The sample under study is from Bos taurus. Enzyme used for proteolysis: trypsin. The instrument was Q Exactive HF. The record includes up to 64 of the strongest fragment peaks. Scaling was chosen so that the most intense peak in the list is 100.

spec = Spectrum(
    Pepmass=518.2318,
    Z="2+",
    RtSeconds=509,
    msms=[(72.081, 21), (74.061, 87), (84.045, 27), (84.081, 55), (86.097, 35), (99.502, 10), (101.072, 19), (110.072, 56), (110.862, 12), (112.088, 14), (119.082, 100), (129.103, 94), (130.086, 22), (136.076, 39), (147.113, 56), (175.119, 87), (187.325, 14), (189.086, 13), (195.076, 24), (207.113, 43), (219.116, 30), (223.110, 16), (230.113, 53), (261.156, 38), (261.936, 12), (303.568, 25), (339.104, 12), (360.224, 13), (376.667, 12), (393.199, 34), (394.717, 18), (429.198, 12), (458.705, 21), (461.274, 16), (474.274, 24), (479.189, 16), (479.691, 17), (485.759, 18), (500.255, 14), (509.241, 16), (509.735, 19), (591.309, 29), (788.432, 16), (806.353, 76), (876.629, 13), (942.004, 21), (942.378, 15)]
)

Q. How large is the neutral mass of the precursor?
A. By the relation M = (m/z − 1.00728) × 2, M is 1034.449 Da.

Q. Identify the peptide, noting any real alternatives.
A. TQDDDTVNK
Confidence: 0.99

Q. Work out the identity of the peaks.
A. 129.103 = y1-H2O | 74.061 = a1 | 806.353 = y7 | 147.113 = y1 | 84.081 = Imm-K-NH3 | 230.113 = b2 | 261.156 = y2 | 84.045 = Imm-Q-NH3 | 130.086 = y1-NH3 | 72.081 = Imm-V | 458.705 = y8-H2O^2 | 101.072 = Imm-Q | 461.274 = y4 | 360.224 = y3